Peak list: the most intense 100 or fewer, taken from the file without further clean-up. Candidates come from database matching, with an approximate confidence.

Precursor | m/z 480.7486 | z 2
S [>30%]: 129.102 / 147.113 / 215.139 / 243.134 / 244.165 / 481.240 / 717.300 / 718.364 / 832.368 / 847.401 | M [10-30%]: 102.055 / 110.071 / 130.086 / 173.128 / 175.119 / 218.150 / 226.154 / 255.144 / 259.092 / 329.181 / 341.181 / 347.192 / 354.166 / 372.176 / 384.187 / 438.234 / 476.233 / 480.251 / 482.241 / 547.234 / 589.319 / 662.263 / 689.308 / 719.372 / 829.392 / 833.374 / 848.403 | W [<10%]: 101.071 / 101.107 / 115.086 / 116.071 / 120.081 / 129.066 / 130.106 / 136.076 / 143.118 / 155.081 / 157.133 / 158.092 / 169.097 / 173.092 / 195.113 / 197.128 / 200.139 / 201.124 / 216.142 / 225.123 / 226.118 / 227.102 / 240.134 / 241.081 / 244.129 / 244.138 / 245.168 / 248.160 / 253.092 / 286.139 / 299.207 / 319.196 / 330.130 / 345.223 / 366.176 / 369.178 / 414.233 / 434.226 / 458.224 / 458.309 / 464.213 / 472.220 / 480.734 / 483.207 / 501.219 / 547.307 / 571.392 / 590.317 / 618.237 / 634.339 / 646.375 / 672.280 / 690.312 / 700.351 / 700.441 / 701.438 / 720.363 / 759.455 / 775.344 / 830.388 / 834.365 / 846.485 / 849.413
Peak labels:
147.11	y1 +K
218.15	y2 +A
347.19	y3 +E
476.23	y4 +E
589.32	y5 +L
718.36	y6 +E
847.40	y7 +E
243.13	b2 +IE
372.18	b3 +E
129.10	y1-H2O
130.09	y1-NH3
200.14	y2-H2O
201.12	y2-NH3
329.18	y3-H2O
458.22	y4-H2O
700.35	y6-H2O
829.39	y7-H2O
225.12	b2-H2O
354.17	b3-H2O
215.14	a2
330.13	internal-EEA
501.22	internal-EELE
101.11	immonium K
102.06	immonium E
130.11	y1-H2O M+1
216.14	a2 M+1
244.14	b2 M+1
590.32	y5 M+1
719.37	y6 M+1
830.39	y7-H2O M+1
848.40	y7 M+1
849.41	y7 M+2
Peptide call: IEELEEAK
P(correct): 0.99
Also possible: nothing close
PTMs: none | Formula: C41H69N9O17 | Error: +1.6 ppm

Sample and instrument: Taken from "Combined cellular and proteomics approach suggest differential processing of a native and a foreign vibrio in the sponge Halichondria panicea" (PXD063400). The sample: organism: Halichondria panicea; material: dissociated sponge cells. Digestion enzyme: trypsin. Instrument used: Q Exactive Plus. Fragmentation used: HCD.